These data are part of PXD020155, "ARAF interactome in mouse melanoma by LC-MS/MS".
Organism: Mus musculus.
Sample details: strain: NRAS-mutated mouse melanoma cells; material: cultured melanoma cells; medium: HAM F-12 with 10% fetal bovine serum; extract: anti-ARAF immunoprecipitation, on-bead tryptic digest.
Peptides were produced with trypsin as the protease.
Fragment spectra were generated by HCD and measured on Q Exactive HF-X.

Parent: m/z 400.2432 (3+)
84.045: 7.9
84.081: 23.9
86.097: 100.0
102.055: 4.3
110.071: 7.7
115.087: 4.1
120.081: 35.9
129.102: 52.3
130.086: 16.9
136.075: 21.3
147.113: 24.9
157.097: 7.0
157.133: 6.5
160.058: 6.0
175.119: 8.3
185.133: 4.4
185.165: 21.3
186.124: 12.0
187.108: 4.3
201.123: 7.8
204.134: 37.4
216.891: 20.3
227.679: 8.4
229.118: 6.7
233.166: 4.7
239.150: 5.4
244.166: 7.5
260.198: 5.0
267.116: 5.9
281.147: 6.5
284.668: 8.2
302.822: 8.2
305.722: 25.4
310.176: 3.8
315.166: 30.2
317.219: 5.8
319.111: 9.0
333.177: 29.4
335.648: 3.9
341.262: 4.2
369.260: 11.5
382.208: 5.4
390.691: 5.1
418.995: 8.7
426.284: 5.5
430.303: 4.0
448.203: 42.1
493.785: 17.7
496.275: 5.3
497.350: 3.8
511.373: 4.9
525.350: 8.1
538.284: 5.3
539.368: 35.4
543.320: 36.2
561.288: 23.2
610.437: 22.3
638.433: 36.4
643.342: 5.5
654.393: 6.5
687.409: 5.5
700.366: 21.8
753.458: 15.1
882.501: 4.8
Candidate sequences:
1) LVRIGVLDEGK [confident]
Mods: none
Monoisotopic mass: 1197.7081 Da
Mass error: -0.3 ppm
Matched intensity: 67%
Bonds covered: 9 of 10
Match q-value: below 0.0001
From protein: Small ribosomal subunit protein uS4 (Rps9, Q6ZWN5)
Protein positions: 81-91
Order taken from the database: I4-G5
Assigned peaks:
immonium L/I: 86.10
y1-H2O: 129.10
y4: 448.20
y2: 204.13
b6: 638.43
y10^2: 543.32
b5: 539.37
y3-H2O: 315.17
y3: 333.18
y1: 147.11
immonium K-NH3: 84.08
y5: 561.29
a6: 610.44
a2: 185.17
y9^2: 493.79
y1-NH3: 130.09
y2-H2O: 186.12
b3: 369.26
immonium E-H2O: 84.05
internal-LD-CO: 201.12
internal-GV: 157.10
internal-LD: 229.12
y5^2: 281.15
internal-VRIG: 426.28
a5: 511.37
b4-NH3^2: 233.17
b3^2: 185.13
immonium E: 102.06
y2-NH3: 187.11
a3: 341.26